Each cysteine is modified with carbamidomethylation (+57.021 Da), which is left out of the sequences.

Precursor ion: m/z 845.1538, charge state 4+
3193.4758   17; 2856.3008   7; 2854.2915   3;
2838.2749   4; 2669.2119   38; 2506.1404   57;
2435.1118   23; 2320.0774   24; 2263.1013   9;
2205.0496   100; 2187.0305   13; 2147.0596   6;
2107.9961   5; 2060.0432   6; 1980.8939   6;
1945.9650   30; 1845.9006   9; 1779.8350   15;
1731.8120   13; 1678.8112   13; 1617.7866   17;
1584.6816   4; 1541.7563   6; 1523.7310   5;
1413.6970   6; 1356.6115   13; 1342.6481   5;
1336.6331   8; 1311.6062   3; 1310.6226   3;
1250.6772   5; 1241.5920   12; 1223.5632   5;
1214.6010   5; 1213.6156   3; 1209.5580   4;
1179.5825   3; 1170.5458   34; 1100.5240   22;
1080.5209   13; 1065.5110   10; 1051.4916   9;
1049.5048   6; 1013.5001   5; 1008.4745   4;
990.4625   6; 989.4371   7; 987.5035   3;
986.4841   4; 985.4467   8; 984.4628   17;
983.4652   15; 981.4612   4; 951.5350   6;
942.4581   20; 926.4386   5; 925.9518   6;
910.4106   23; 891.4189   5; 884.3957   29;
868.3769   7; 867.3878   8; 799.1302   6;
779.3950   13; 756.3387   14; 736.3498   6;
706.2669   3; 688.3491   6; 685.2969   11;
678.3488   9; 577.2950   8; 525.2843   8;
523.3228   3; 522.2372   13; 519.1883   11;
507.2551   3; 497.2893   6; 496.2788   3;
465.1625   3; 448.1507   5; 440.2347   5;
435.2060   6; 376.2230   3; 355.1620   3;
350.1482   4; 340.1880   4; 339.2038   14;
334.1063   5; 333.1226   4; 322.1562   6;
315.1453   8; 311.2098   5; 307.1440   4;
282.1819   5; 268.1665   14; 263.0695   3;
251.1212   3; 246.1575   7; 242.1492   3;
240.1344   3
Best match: IAPLGAWYADDPEQATHQAEISAYTTHQHR
Estimated confidence: confident
Elemental formula: C149H217N43O48
Explained intensity: 53%
Bond coverage: 23 of 29
Organism: Streptomyces rimosus
Measured neutral mass: 3376.586 Da
Annotated peaks: y3 at 440.2347, y4 at 577.2950, y5 at 678.3488, y6 at 779.3950, y7 at 942.4581, y8 at 1013.5001, y8++ at 507.2551, y9 at 1100.5240, y10 at 1213.6156, y11 at 1342.6481, y12 at 1413.6970, y13 at 1541.7563, y14 at 1678.8112, y15 at 1779.8350, y16++ at 925.9518, y18 at 2107.9961, y19 at 2205.0496, y20 at 2320.0774, y21 at 2435.1118, y22 at 2506.1404, y23 at 2669.2119, y28 at 3193.4758, y28++++ at 799.1302, b3 at 282.1819, b6 at 523.3228, y13-H2O at 1523.7310, y17-NH3++ at 981.4612, y19-H2O at 2187.0305, y24-NH3 at 2838.2749, b17-NH3++ at 910.4106, b23-H2O++ at 1209.5580, internal LGA at 242.1492, internal PLG at 268.1665, internal GAW at 315.1453, internal WY-CO at 322.1562, internal APLG at 339.2038, internal WY at 350.1482, internal PEQ at 355.1620, internal YADD at 465.1625, internal PLGAW at 525.2843, internal PLGAWY at 688.3491

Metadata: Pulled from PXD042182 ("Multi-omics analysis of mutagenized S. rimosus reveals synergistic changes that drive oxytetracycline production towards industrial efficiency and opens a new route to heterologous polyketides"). Species sampled: Streptomyces rimosus subsp. rimosus. Sample conditions: material: cells. Cleavage enzyme: trypsin. These spectra were measured on Q Exactive HF. Peaks come from MaxQuant's processed lists, in which most multiply charged fragments are given as 1+.